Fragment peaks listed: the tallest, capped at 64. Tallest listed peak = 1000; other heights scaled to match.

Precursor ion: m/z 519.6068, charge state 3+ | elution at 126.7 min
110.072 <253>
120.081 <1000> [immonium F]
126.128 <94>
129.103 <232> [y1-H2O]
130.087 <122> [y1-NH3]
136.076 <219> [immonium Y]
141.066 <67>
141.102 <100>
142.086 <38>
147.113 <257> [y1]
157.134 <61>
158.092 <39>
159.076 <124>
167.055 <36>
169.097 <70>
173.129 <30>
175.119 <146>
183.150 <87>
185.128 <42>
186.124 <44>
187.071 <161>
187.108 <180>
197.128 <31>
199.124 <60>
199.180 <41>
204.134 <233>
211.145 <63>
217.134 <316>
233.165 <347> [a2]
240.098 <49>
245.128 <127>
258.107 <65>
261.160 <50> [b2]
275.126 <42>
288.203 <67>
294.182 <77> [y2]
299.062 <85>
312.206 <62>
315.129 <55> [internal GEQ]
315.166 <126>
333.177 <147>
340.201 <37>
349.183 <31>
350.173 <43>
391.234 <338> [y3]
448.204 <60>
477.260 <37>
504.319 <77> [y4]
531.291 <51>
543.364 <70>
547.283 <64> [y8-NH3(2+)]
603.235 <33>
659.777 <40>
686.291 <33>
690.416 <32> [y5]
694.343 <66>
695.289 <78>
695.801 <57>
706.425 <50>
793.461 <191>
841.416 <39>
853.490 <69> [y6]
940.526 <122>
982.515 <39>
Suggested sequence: FIGEQEYK(+58.01)LPFK
Assignment confidence: leaning, 75%
Precursor neutral mass: 1555.799 Da

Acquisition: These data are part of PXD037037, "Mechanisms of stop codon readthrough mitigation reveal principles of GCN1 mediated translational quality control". Organisms in this study: Caenorhabditis elegans and Homo sapiens. The protease here was trypsin. Note that the data were acquired on Q Exactive HF with HCD fragmentation.